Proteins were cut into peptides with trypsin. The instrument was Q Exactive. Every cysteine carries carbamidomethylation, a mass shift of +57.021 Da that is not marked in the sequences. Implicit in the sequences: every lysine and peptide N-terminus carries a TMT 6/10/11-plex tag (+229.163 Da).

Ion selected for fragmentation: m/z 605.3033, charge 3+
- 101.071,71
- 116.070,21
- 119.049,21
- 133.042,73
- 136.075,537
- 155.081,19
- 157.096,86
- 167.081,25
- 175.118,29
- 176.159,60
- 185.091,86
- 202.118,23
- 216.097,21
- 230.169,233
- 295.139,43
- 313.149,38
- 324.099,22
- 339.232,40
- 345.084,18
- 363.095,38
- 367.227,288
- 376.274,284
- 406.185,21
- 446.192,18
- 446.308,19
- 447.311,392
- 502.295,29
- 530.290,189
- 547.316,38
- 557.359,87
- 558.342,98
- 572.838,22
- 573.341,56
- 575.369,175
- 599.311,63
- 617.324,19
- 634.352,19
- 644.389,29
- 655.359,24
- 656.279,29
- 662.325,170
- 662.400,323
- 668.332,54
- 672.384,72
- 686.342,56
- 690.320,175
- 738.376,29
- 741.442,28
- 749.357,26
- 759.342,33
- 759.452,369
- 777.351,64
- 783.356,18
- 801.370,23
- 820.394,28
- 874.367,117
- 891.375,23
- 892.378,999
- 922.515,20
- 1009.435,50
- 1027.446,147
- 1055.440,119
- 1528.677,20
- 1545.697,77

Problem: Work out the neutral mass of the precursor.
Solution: M = (m/z − 1.00728) × 3 = 1812.888 Da.

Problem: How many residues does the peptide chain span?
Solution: Residue count: 11.

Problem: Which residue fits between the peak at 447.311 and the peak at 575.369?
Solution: A residue mass of 128.059, that of glutamine (Q), matches the observed gap of 128.058.

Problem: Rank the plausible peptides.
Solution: HYCSDYPSQAK (99%)

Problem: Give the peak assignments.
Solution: 101.071 (imm(Q)); 133.042 (imm(C(cam))); 136.075 (imm(Y)); 157.096 (PS-CO internal); 167.081 (PS-H2O internal); 185.091 (PS internal); 216.097 (SQ internal); 230.169 (tag ion); 295.139 (PSQ-H2O internal); 313.149 (PSQ internal); 324.099 (YC internal); 339.232 (a(1)); 345.084 (CSD-H2O internal); 363.095 (CSD internal); 367.227 (b(1)); 376.274 (y(1)); 447.311 (y(2)); 502.295 (a(2)); 530.290 (b(2)); 557.359 (y(3)-H2O); 558.342 (y(3)-NH3); 575.369 (y(3)); 644.389 (y(4)-H2O); 662.325 (a(3)); 662.400 (y(4)); 690.320 (b(3)); 741.442 (y(5)-H2O); 749.357 (a(4)); 759.342 (b(4)-H2O); 759.452 (y(5)); 777.351 (b(4)); 874.367 (b(5)-H2O); 892.378 (b(5)); 922.515 (y(6)); 1027.446 (a(6)); 1055.440 (b(6))

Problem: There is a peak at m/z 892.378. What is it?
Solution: What appears at m/z 892.378 is b(5), namely the first 5 residues (HYCSD), charge 1+.

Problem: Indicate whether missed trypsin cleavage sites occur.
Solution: Zero.